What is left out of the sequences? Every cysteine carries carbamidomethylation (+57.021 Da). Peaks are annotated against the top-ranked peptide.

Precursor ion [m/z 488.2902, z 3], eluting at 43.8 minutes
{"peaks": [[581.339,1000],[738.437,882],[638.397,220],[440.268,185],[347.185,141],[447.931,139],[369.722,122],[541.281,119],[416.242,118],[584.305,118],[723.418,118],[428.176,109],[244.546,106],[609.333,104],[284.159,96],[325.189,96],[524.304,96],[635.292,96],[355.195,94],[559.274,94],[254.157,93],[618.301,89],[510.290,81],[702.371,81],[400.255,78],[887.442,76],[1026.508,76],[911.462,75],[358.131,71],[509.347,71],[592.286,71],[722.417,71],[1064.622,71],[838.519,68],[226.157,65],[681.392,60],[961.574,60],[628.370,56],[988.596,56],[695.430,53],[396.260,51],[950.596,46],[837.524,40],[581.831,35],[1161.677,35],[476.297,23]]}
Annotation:
- 440.27: y3
- 738.44: y6
- 369.72: y6^2+
- 950.60: y8
- 1064.62: y9
- 1161.68: y10
- 581.34: y10^2+
- 524.30: y9-17^2+
- 284.16: b3-18
- 609.33: b6-17
Best match: STIPNLVGQIHKR (fairly high)
Mods: none
Elemental formula: C64H111N21O18
Precursor error: +4.9 ppm
Bonds covered: 5 of 12
Taxon: Flavobacterium johnsoniae

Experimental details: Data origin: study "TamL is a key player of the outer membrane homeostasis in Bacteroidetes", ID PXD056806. Species of origin: Flavobacterium johnsoniae. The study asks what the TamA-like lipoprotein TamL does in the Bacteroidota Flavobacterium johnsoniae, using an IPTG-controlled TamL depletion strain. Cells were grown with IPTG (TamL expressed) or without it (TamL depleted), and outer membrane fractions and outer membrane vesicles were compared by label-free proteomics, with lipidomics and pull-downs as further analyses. Sample conditions: medium: CYE medium. For digestion, trypsin was used. Which instrument? timsTOF Pro.